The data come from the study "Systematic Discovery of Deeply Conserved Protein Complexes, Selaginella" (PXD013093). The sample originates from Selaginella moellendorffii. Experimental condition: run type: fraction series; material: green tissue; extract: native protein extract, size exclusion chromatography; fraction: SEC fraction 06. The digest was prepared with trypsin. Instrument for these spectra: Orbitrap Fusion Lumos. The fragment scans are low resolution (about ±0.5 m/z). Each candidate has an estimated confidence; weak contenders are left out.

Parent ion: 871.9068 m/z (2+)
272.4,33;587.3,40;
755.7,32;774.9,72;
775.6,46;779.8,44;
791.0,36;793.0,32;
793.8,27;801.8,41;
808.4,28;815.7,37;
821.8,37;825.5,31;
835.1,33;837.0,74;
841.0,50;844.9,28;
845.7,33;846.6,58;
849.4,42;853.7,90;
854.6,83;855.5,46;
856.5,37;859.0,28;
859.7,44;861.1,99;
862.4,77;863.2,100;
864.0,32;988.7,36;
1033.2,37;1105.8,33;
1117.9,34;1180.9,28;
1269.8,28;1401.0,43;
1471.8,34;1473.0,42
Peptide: FFTETEENSAMLAPR (confidence 90%)
PTMs: none; Molecular formula: C76H115N19O26S; Precursor error: +0.5 ppm; Matched intensity: 23%; Bond coverage: 6 of 14; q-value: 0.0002
Fragment matches: 272.4 y2; 587.3 y5; 755.7 b6; 859.7 y8; 863.2 precursor-H2O(2+); 988.7 y9; 1117.9 y10; 1269.8 b11-H2O; 1401.0 b12; 1471.8 b13